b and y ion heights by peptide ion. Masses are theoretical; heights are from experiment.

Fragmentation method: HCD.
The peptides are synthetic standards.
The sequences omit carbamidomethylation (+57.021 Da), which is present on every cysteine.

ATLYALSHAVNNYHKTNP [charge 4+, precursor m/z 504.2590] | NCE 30
116.071/100 y1+
173.092/55 b2+
459.256/9 y4+
461.225/9 y12+++
498.920/15 y13+++
522.599/40 y14+++
576.953/92 y15+++
596.315/20 y5+
614.648/44 y16+++
647.818/17 y11++
648.331/14 y17+++
691.334/37 y12++
747.876/23 y13++
783.395/50 y14++
864.926/38 y15++

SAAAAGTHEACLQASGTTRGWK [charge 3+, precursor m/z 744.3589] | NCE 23
147.113/7 y1+
159.076/20 b2+
230.114/35 b3+
301.151/28 b4+
372.188/17 b5+
390.214/5 y3+
429.209/4 b6+
446.735/9 y8++
482.254/16 y9++
514.217/6 b11++
546.283/9 y10++
570.759/5 b12++
602.825/5 y11++
634.788/14 b13++
670.307/18 b14++
782.880/12 y14++
796.358/6 b9+
805.432/12 y7+
851.410/29 y15++
867.396/6 b10+
892.464/29 y8+
901.934/17 y16++
921.432/10 b19++
930.445/100 y17++
949.942/6 b20++
963.501/26 y9+
965.963/73 y18++
1001.482/30 y19++
1027.426/11 b11+
1037.000/37 y20++
1042.982/11 b21++
1091.559/6 y10+
1140.510/10 b12+

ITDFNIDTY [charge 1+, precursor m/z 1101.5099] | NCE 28
182.081/2 y1+
215.139/13 b2+
283.129/7 y2+
330.166/36 b3+
398.156/4 y3+
477.234/16 b4+
591.277/100 b5+
625.283/2 y5+
704.361/56 b6+
819.388/17 b7+
920.436/10 b8+
988.426/2 y8+

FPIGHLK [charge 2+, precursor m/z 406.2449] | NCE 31
147.113/13 y1+
245.128/7 b2+
260.197/6 y2+
332.711/100 y6++
397.256/4 y3+
454.277/32 y4+
552.293/1 b5+
567.361/37 y5+
664.414/36 y6+

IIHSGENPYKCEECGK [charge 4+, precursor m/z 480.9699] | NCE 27
147.113/3 y1+
204.134/3 y2+
226.137/1 b4++
227.175/2 b2+
254.648/1 b5++
319.169/5 b6++
364.165/8 y3+
364.234/7 b3+
376.190/9 b7++
390.835/58 y9+++
391.644/2 y6++
424.717/1 b8++
428.850/2 y10+++
451.266/3 b4+
455.691/9 y7++
493.208/6 y4+
508.288/4 b5+
537.223/23 y8++
565.568/9 y14+++
585.750/100 y9++
592.256/2 b15+++
603.263/8 y15+++
622.250/6 y5+
637.330/23 b6+
642.771/7 y10++
650.311/1 b11++
714.832/1 b12++
735.803/1 y12++
751.373/14 b7+
779.319/5 y13++
782.281/17 y6+
910.376/6 y7+
1073.439/3 y8+

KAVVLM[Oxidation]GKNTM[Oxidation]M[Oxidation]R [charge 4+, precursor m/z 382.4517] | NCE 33
161.581/1 y2++
175.119/21 y1+
200.139/8 b2+
235.099/1 y3++
285.622/2 y4++
299.208/43 b3+
322.154/12 y2+
342.644/1 y5++
377.177/1 y9+++
398.276/100 b4+
406.691/6 y6++
435.202/34 y7++
469.190/7 y3+
508.720/25 y8++
511.360/30 b5+
565.262/3 y9++
570.237/8 y4+
684.280/18 y5+
869.397/3 y7+

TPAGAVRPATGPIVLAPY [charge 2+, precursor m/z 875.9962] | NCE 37
182.081/3 y1+
199.108/9 b2+
270.145/7 b3+
279.134/100 y2+
327.166/3 b4+
350.171/8 y3+
398.203/5 b5+
411.235/1 b9++
490.270/17 b11++
497.272/3 b6+
538.796/15 b12++
595.338/27 b13++
644.872/4 b14++
653.373/9 b7+
821.463/3 b9+
922.510/3 b10+
979.532/29 b11+
1189.669/14 b13+
1254.720/1 y12+
1288.737/9 b14+
1401.821/19 b15+
1472.858/9 b16+

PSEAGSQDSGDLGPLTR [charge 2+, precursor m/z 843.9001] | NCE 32
175.119/37 y1+
185.092/50 b2+
276.167/13 y2+
314.135/62 b3+
385.172/37 b4+
442.193/22 b5+
486.303/19 y4+
543.325/64 y5+
656.409/100 y6+
771.436/12 y7+
828.457/27 y8+
915.489/83 y9+
1030.516/62 y10+
1158.575/34 y11+
1245.607/36 y12+
1302.628/72 y13+
1373.666/55 y14+
1502.708/15 y15+
1589.740/11 y16+

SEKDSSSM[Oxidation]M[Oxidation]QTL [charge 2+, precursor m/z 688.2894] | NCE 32
132.102/28 y1+
217.082/47 b2+
233.150/100 y2+
345.177/15 b3+
361.154/2 b7++
361.208/11 y3+
434.671/23 b8++
460.204/60 b4+
508.189/14 b9++
508.244/15 y4+
547.236/57 b5+
572.218/20 b10++
622.742/40 b11++
634.268/43 b6+
655.279/8 y5+
721.300/23 b7+
742.311/4 y6+
829.343/2 y7+
868.335/45 b8+
916.375/3 y8+
1015.371/23 b9+
1143.429/23 b10+
1159.497/12 y10+
1244.477/4 b11+